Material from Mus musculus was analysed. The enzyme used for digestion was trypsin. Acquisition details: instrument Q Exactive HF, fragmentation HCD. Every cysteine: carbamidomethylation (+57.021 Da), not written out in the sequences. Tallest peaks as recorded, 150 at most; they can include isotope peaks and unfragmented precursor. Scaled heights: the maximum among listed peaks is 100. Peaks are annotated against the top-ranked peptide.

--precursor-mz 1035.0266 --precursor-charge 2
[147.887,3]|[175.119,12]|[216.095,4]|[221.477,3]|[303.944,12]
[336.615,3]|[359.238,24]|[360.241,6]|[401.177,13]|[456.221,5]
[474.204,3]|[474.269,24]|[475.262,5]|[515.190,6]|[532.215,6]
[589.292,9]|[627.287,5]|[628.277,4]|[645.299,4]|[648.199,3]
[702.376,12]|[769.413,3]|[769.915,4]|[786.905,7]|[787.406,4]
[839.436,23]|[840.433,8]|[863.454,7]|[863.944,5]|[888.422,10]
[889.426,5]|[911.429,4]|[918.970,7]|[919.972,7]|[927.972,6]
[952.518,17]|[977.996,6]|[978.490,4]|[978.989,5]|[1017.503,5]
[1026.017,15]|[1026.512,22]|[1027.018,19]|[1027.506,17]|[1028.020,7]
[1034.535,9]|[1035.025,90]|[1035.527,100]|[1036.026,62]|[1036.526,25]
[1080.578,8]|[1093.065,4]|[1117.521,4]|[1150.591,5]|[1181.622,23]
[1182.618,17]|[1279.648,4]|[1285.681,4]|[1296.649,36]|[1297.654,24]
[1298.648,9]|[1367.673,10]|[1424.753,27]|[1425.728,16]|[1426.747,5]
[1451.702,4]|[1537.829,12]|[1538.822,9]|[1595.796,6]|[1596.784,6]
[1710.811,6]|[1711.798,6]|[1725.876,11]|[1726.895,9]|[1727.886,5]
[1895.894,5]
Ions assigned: 1035.527 is parent++ 13C | 1035.025 is parent++ | 1036.026 is parent++ 13C2 | 1296.649 is y_11 | 1424.753 is y_12 | 1036.526 is parent++ 13C3 | 359.238 is y_3 | 474.269 is y_4 | 1297.654 is y_11 13C | 839.436 is y_7 | 1181.622 is y_10 | 1026.512 is parent-NH3++ | 1027.018 is parent-NH3++ 13C | 952.518 is y_8 | 1182.618 is y_10 13C | 1026.017 is parent-H2O++ | 401.177 is b_4 | 1537.829 is y_13 | 702.376 is y_6 | 175.119 is y_1 | 1725.876 is y_15 | 1367.673 is b_12 | 888.422 is b_8 | 1538.822 is y_13 13C | 1298.648 is y_11 13C2 | 589.292 is y_5 | 840.433 is y_7 13C | 1080.578 is y_9 | 863.454 is y_15++ | 918.970 is y_16-NH3++ | 532.215 is b_5 | 1710.811 is b_15 | 1595.796 is b_14 | 515.190 is b_5-NH3 | 977.996 is y_17++ | 360.241 is y_3 13C | 889.426 is b_8 13C | 627.287 is b_6-H2O | 978.989 is y_17++ 13C2 | 628.277 is b_6-NH3 | 216.095 is b_2 | 645.299 is b_6 | 769.915 is y_13++ 13C | 978.490 is y_17++ 13C | 1117.521 is b_10 | 769.413 is y_13++
Peptide call: NTQGMLKDTQLHLDDALR (confidence 99%)
PTMs: none
Monoisotopic mass: 2068.0371 Da
Intensity explained: 81%
Bond coverage: 16 of 17
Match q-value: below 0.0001
Species: Mus musculus